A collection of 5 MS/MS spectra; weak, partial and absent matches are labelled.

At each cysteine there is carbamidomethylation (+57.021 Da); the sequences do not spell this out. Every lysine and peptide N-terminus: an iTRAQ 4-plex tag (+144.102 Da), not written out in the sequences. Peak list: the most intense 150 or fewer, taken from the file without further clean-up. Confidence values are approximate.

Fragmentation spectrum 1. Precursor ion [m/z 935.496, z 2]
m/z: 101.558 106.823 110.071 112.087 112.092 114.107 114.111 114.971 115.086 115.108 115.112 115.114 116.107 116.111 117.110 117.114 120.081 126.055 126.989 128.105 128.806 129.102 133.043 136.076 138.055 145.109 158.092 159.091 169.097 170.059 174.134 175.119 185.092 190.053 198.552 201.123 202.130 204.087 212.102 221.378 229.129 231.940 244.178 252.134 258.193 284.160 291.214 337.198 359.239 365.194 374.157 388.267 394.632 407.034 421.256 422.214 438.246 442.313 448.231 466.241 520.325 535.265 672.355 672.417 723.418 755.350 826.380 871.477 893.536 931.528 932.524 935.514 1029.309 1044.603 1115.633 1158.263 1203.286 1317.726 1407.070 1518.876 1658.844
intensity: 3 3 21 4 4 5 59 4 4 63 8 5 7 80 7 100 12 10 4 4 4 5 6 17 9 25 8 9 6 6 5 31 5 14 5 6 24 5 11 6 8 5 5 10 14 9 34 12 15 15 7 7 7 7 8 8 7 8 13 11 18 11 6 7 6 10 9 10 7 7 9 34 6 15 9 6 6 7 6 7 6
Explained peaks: nothing assigned
Likeliest peptide: not identified

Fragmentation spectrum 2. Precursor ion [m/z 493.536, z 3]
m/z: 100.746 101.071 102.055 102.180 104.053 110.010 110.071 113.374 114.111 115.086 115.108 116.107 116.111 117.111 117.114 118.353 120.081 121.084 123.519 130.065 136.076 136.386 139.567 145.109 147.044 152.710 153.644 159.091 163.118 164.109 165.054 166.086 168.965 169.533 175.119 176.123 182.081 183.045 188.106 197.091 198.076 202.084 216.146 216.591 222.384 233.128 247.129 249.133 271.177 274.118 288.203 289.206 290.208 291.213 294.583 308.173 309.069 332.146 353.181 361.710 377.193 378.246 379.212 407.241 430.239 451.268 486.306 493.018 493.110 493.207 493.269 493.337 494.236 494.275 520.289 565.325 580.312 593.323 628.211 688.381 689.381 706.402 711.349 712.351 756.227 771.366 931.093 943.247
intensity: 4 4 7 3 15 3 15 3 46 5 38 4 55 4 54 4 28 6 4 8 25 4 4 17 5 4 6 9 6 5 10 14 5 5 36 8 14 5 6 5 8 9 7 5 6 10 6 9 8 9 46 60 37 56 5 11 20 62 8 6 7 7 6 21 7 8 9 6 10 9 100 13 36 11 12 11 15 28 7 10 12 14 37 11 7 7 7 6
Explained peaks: nothing assigned
Likeliest peptide: unidentified

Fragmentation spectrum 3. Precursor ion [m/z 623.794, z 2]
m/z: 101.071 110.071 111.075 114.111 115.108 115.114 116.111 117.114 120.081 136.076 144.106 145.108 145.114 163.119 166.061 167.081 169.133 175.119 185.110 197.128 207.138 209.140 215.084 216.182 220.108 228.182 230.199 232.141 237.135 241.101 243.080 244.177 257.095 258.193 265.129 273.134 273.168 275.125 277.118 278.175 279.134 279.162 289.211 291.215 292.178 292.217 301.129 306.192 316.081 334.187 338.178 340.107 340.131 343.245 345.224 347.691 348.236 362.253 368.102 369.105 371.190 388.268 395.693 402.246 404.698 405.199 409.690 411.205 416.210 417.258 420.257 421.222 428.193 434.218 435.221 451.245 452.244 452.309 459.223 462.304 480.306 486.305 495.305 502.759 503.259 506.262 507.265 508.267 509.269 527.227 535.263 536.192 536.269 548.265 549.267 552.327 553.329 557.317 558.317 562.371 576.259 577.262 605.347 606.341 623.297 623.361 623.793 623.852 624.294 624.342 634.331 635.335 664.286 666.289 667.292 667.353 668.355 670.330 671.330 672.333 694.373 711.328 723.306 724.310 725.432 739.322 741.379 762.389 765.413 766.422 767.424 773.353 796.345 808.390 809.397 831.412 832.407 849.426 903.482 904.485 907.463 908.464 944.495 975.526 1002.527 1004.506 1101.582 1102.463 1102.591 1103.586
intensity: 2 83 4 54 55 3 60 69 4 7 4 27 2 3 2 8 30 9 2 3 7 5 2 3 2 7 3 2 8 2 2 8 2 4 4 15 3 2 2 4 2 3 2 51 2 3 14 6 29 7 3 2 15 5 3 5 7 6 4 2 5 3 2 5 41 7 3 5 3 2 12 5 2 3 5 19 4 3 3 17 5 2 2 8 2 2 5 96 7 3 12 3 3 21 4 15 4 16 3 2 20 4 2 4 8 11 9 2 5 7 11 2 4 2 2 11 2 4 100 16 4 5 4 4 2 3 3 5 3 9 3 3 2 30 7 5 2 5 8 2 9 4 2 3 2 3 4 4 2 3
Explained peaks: y1 (291.215), y2 (348.236), y3 (508.267), b1 (292.178), b2 (421.222), b5 (739.322), a5 (711.328), parent^2+ (623.793), immonium F (120.081), whole tag (145.108), tag reporter (114.111), tag reporter (115.108), tag reporter (115.114), tag reporter (116.111), tag reporter (117.114), y1 isotope (292.217), y3 isotope (509.269), parent^2+ isotope (624.294)
Likeliest peptide: FECGTCGK - toss-up, 40% or something unlisted - toss-up, 60%

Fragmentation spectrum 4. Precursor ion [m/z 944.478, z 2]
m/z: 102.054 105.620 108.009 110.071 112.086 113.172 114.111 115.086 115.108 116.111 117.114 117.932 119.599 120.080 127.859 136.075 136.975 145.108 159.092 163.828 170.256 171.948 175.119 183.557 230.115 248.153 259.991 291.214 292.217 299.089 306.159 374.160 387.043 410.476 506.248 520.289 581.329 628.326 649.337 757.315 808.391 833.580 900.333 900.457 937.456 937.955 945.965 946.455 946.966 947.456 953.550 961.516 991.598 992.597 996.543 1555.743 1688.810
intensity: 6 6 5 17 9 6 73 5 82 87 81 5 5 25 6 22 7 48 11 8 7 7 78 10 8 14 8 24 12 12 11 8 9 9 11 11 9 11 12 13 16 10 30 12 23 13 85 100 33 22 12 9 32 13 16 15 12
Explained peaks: nothing assigned
Likeliest peptide: unassigned

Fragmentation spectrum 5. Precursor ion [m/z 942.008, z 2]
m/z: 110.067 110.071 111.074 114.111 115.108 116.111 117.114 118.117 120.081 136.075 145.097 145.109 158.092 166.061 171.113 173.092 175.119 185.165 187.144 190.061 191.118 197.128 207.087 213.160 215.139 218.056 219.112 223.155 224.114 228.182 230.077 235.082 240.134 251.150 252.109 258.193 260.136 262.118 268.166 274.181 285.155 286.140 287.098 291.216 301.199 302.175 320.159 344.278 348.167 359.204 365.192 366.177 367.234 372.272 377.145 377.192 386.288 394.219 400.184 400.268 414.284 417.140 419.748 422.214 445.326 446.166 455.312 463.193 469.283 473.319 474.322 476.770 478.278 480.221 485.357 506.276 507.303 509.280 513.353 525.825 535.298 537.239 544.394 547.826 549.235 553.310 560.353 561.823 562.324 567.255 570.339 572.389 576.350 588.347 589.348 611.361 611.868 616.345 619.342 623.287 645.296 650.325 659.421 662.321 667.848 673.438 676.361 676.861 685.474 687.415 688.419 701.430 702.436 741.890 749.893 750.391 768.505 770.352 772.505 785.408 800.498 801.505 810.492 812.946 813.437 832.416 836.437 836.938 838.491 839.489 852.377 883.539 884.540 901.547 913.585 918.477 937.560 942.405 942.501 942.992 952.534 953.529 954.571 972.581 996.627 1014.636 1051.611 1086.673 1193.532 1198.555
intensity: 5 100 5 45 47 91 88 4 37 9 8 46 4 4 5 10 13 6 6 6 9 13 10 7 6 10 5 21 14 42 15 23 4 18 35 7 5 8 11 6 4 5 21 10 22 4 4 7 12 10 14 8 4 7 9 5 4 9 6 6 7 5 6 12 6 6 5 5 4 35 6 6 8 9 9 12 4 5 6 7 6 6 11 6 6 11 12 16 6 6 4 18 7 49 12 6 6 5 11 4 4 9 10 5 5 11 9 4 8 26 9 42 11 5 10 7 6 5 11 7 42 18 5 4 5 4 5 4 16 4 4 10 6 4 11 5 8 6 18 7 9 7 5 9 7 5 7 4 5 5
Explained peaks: nothing assigned
Likeliest peptide: not identified

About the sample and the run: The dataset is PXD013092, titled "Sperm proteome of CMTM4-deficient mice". The sample originates from Mus musculus. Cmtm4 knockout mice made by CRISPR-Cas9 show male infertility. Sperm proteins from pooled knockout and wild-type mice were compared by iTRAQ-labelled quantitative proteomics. Experimental condition: material: sperm; itraq mix: Cmtm4 knockout and wild type. Digested with trypsin. Recorded on Q Exactive.